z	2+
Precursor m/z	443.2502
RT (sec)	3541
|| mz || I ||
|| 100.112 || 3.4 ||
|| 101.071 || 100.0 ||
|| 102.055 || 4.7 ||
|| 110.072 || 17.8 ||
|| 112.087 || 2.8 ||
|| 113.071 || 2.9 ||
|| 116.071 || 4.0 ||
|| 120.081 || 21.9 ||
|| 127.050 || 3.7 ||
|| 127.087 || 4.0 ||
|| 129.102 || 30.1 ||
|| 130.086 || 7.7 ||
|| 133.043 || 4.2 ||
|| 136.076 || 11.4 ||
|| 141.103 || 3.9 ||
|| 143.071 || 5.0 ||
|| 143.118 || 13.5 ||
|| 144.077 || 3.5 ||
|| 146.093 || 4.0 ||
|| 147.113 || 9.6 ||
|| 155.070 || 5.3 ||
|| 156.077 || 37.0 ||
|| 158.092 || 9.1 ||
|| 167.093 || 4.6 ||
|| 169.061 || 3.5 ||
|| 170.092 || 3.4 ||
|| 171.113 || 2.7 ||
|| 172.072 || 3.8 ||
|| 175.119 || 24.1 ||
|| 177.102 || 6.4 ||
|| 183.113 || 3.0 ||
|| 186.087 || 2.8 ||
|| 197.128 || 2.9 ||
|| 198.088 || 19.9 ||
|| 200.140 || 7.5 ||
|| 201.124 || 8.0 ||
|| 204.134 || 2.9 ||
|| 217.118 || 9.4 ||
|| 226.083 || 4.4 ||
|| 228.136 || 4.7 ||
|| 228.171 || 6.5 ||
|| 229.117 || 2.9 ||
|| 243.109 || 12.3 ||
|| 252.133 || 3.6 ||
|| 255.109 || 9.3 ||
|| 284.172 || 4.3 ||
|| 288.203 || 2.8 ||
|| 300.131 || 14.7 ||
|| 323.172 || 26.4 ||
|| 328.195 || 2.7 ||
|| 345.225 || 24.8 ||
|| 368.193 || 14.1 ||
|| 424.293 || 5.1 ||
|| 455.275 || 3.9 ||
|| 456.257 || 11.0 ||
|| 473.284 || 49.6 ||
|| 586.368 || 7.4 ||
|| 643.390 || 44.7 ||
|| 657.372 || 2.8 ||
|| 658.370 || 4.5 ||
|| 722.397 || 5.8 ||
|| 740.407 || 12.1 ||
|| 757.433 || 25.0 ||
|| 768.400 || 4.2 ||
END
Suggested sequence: (cam)-ANGIQGLR, fairly high, 85%
Modified residues: carbamidomethylation on the N-terminus | Error: +3.4 ppm | Intensity explained: 52% | Bonds covered: 7 of 7 | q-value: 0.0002 | Protein match: Insulin-degrading enzyme (IDE, P14735) | Measured neutral mass: 884.486 Da | Order not shown by the fragments: none
Interpreted peaks: 175.119 [y1], 288.203 [y2], 345.225 [y3], 473.284 [y4], 586.368 [y5], 643.390 [y6], 757.433 [y7], 243.109 [b2], 300.131 [b3], 158.092 [y1-NH3], 328.195 [y3-NH3], 455.275 [y4-H2O], 456.257 [y4-NH3], 740.407 [y7-NH3], 226.083 [b2-NH3], 101.071 [a1], 143.118 [internal GI-CO], 144.077 [internal NG-CO], 171.113 [internal GI], 172.072 [internal NG], 186.087 [internal QG], 112.087 [immonium R-NH3]

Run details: This sample is of Homo sapiens origin. Experimental condition: material: skin stratum corneum (tape strip); clinical group: actinic keratosis lesion. Cleaved with trypsin. Instrument = Q Exactive; fragmentation = HCD.